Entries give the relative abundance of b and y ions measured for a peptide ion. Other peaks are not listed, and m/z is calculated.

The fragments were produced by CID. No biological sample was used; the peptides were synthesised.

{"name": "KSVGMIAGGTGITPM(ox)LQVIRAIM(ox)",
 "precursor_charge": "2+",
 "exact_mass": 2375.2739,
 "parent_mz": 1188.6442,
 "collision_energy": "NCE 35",
 "peakList": [[506.276, 6, "y4"], [616.349, 11, "b6"], [619.360, 3, "y5"], [687.386, 8, "b7"], [718.428, 6, "y6"], [744.407, 6, "b8"], [801.429, 6, "b9"], [846.487, 3, "y7"], [880.974, 3, "y17²⁺"], [902.476, 8, "b10"], [959.571, 8, "y8"], [1014.061, 8, "b20²⁺"], [1049.579, 14, "b21²⁺"], [1072.582, 22, "b12"], [1106.121, 53, "b22²⁺"], [1106.606, 25, "y9"], [1124.597, 100, "y22²⁺"], [1173.630, 17, "b13"], [1203.659, 19, "y10"], [1304.707, 25, "y11"], [1417.718, 3, "b15"], [1474.812, 14, "y13"], [1575.860, 6, "y14"], [1632.881, 8, "y15"], [1689.903, 19, "y16"], [1760.940, 11, "y17"], [1871.013, 3, "b19"], [1874.024, 3, "y18"]]}

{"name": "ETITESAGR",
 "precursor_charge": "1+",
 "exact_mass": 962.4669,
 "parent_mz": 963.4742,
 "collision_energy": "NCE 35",
 "peakList": [[303.178, 3, "y3"], [344.182, 2, "b3"], [390.210, 60, "y4"], [445.229, 2, "b4"], [519.252, 7, "y5"], [574.272, 2, "b5"], [620.300, 8, "y6"], [661.304, 3, "b6"], [732.341, 3, "b7"], [733.384, 12, "y7"], [789.362, 2, "b8"], [834.432, 100, "y8"]]}

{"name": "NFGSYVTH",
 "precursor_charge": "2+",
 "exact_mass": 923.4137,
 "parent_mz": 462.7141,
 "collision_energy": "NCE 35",
 "peakList": [[156.077, 19, "y1"], [257.124, 4, "y2"], [262.119, 33, "b2"], [319.140, 5, "b3"], [356.193, 8, "y3"], [406.172, 21, "b4"], [519.256, 13, "y4"], [569.235, 5, "b5"], [606.288, 11, "y5"], [663.310, 100, "y6"], [668.304, 3, "b6"], [769.352, 10, "b7"], [810.378, 2, "y7"]]}

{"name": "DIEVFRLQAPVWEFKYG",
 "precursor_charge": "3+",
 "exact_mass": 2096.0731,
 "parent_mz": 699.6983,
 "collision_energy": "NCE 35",
 "peakList": [[229.118, 7, "b2"], [239.103, 4, "y2"], [358.161, 10, "b3"], [367.198, 4, "y3"], [415.198, 6, "y6²⁺"], [437.245, 1, "b7²⁺"], [457.229, 7, "b4"], [501.274, 9, "b8²⁺"], [513.258, 48, "y8²⁺"], [514.266, 14, "y4"], [536.793, 28, "b9²⁺"], [548.777, 13, "y9²⁺"], [585.319, 9, "b10²⁺"], [604.298, 9, "b5"], [612.806, 9, "y10²⁺"], [634.854, 12, "b11²⁺"], [643.309, 17, "y5"], [669.348, 10, "y11²⁺"], [727.893, 10, "b12²⁺"], [747.399, 12, "y12²⁺"], [760.399, 4, "b6"], [792.414, 12, "b13²⁺"], [820.933, 49, "y13²⁺"], [829.388, 20, "y6"], [865.949, 9, "b14²⁺"], [870.467, 39, "y14²⁺"], [873.483, 4, "b7"], [928.456, 6, "y7"], [929.996, 41, "b15²⁺"], [934.988, 100, "y15²⁺"], [1001.541, 12, "b8"], [1011.528, 4, "b16²⁺"], [1025.509, 19, "y8"], [1072.579, 22, "b9"], [1096.546, 10, "y9"], [1268.700, 4, "b11"]]}

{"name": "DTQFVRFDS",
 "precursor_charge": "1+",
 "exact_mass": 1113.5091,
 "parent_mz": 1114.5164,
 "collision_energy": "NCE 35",
 "peakList": [[492.209, 3, "b4"], [591.277, 2, "b5"], [747.378, 6, "b6"], [770.383, 2, "y6"], [894.447, 22, "b7"], [898.442, 2, "y7"], [999.489, 100, "y8"], [1009.474, 89, "b8"]]}